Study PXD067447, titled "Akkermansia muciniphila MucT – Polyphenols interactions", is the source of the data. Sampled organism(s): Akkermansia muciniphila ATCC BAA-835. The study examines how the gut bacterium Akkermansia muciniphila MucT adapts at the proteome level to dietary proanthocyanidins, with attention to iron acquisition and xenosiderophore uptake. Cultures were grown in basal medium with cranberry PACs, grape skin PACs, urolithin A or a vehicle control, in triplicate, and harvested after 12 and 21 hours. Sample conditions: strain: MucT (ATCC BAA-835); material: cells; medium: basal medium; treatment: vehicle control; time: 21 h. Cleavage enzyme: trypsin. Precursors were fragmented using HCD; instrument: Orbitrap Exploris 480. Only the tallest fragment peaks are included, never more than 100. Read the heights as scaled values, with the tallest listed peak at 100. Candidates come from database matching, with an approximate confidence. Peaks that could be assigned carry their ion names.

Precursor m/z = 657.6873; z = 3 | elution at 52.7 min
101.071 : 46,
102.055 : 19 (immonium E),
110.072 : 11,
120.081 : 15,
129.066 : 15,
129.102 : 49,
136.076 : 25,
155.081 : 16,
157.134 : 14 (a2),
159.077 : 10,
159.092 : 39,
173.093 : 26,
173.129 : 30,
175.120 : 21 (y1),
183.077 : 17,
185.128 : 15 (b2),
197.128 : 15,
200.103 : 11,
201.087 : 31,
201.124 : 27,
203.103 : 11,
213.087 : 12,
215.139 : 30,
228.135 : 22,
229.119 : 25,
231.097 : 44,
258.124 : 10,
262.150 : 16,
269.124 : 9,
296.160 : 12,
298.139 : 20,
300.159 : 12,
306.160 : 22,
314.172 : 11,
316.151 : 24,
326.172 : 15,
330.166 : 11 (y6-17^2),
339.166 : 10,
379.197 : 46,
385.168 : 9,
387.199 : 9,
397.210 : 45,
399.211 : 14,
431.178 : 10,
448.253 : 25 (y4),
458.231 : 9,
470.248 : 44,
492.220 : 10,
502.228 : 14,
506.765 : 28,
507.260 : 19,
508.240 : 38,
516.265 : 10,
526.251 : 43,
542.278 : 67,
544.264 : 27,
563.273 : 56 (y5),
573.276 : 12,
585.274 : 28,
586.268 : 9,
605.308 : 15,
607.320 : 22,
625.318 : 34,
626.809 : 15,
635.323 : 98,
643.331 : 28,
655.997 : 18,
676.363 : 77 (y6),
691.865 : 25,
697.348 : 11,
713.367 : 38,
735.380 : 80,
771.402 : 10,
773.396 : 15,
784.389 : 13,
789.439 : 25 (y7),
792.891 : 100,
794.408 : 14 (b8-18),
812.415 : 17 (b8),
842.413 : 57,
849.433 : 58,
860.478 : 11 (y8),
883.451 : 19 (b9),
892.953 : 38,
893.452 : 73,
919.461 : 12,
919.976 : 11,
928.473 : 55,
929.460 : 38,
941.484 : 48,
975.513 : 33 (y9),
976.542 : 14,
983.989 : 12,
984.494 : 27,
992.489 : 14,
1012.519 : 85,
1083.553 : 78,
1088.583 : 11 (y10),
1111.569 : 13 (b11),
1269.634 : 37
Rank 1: IAVNGELDALDALLDSSVR
Reliability: very likely
Mods: none
Intensity explained: 14%
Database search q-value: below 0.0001
Protein's organism: Akkermansia muciniphila
Probable co-eluting peptide: EALTEVQASLDSLWAAVEKDAHSR (4+), giving b2 201.087, y2 262.150, b3 314.172, y3 399.211, y4 470.248, b5 544.264, y5 585.274, b6 643.331, y6 713.367, y7 842.413, b9 929.460, y8 941.484, y9 1012.519, y10 1083.553, y11 1269.634